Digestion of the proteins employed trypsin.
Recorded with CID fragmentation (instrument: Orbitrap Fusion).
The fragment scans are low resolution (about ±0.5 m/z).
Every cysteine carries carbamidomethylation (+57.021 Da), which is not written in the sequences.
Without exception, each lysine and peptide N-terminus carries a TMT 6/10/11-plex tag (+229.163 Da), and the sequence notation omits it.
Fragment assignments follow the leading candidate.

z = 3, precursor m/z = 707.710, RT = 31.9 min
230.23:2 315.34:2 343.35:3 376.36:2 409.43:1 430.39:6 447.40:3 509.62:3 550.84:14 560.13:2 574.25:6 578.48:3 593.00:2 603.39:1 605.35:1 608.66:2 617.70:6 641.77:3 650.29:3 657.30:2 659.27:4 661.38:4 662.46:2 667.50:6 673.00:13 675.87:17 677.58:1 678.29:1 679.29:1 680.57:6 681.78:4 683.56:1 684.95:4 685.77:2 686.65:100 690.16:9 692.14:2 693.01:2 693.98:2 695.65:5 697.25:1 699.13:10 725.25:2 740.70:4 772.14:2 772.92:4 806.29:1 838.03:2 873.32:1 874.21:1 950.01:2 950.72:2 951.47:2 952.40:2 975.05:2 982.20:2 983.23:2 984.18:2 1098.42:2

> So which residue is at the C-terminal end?
Lysine [K].

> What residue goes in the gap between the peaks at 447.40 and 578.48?
The gap is 131.08, which matches methionine (M), residue mass 131.04.

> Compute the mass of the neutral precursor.
2120.108 Da. Working: subtract the proton mass 1.00728 from the m/z, then multiply by 3.

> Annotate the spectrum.
y1 (376.36), y2 (447.40), y3 (578.48), b8^2 (699.13), b10^2 (838.03), b8-18^2 (690.16)

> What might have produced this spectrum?
TKEAEESYM[Oxidation]MAK, probability 95%